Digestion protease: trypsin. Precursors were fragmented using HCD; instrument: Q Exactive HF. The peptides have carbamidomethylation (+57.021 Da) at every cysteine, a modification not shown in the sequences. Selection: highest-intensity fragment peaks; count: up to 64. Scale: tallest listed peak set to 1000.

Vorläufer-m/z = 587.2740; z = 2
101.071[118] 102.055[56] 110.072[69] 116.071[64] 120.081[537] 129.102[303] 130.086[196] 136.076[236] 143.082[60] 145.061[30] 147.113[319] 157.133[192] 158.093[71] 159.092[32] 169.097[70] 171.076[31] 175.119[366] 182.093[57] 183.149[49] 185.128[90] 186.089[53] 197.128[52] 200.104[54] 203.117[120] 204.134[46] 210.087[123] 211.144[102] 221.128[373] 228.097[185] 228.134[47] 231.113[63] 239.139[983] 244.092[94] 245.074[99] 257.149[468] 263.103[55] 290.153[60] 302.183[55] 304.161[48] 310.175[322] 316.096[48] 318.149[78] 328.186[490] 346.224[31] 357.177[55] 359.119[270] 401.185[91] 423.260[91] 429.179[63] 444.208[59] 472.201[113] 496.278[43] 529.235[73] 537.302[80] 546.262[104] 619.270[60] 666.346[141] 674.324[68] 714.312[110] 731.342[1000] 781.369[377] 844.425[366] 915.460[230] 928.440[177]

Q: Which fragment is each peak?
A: 147.113: y1, 310.175: y2, 423.260: y3, 537.302: y4, 666.346: y5, 781.369: y6, 928.440: y7, 145.061: b2, 129.102: y1-H2O, 130.086: y1-NH3, 228.097: b3-H2O, 357.177: internal ENL, 359.119: internal DEN, 472.201: internal DENL, 102.055: imm. E, 120.081: imm. F, 136.076: imm. Y

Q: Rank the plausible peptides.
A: GSTFDENLYK 0.99

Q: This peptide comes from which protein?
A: Uncharacterized protein (PHATR_46709, B5Y3J3), residues 551 to 560.

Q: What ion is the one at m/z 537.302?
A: m/z 537.302 is y4: the last 4 residues (NLYK), charge 1+.

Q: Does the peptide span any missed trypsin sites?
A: Missed sites: 0.